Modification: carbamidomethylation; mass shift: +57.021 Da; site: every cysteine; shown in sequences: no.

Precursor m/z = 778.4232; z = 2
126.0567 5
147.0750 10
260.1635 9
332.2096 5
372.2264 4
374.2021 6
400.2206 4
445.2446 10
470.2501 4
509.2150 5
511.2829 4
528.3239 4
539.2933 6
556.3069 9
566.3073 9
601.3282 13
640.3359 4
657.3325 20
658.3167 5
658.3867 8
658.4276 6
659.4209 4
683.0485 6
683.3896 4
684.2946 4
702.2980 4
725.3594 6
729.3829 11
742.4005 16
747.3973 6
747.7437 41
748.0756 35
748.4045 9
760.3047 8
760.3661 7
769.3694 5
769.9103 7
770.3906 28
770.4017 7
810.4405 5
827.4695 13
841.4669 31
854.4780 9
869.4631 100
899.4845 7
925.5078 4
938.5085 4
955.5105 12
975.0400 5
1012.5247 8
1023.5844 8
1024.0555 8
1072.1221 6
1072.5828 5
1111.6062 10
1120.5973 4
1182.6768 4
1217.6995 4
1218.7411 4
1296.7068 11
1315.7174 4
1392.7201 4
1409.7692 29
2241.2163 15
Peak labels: y1 +Q at 147.0750; y2 +I at 260.1635; y3 +N at 374.2021; y4 +A at 445.2446; y6 +GV at 601.3282; y7 +Q at 729.3829; y9 +GL at 899.4845; b6 at 556.3069; b9 +TGL at 827.4695; b10 +Q at 955.5105; b11 +G at 1012.5247; b12 +V at 1111.6062; b14 +AN at 1296.7068; b15 +I at 1409.7692; b7-NH3 at 640.3359; b9-NH3 at 810.4405; b10-NH3 at 938.5085; p-NH3²⁺ at 769.9103; int. TGLQ at 400.2206
Peptide call: AGISNLTGLQGVANIQ, almost certain, 99%
Calculated monoisotopic mass: 1554.8366 Da
Cleavages seen: 9 of 15
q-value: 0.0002
Neutral mass: 1554.832 Da

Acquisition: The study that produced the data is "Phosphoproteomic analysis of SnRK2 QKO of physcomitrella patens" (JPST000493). Protease for the digest: trypsin. Acquisition instrument: TripleTOF 5600.